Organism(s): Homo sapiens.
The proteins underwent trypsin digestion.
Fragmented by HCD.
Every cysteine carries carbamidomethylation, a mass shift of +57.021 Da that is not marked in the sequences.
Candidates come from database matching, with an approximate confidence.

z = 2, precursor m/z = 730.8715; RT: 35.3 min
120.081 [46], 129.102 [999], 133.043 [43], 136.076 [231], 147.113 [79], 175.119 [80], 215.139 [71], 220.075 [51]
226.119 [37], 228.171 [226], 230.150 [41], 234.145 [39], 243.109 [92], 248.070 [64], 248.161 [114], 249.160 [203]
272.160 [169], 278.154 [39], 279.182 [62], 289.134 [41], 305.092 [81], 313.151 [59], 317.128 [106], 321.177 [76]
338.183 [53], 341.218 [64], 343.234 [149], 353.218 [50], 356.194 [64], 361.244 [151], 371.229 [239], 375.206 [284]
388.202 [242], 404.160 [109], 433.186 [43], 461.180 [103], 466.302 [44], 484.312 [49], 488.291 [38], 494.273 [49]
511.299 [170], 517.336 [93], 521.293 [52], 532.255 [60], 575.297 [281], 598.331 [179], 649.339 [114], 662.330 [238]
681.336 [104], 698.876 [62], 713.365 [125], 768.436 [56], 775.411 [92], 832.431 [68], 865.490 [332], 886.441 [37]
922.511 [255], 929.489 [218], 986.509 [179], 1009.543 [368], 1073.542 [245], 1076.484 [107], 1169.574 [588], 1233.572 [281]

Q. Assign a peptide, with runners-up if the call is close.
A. VKCSGPGLSPGM[Oxidation]VR - firm

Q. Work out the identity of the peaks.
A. y1 at 175.119, y5 at 575.297, y6 at 662.330, y7 at 775.411, y8 at 832.431, y9 at 929.489, y10 at 986.509, y11 at 1073.542, y12 at 1233.572, y13²⁺ at 681.336, b2 at 228.171, b3 at 388.202, b5 at 532.255, b9 at 886.441, y5-CH4SO at 511.299, y6-CH4SO at 598.331, y8-CH4SO at 768.436, y9-CH4SO at 865.490, y10-CH4SO at 922.511, y11-CH4SO at 1009.543, y12-CH4SO at 1169.574, y13-CH4SO²⁺ at 649.339, parent-CH4SO²⁺ at 698.876, int. CSG at 305.092, int. KCSG at 433.186, imm(C(cam)) at 133.043

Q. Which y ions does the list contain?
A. y1, y5, y6, y7, y8, y9, y10, y11, y12 and y13.

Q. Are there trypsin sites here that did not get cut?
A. Total missed: 1 (after K2).

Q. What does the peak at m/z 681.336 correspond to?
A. The signal at m/z 681.336 is annotated y13²⁺: the last 13 residues (KCSGPGLSPGMVR), charge 2+.

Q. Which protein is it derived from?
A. Filamin-A (FLNA, P21333), residues 1451 to 1464.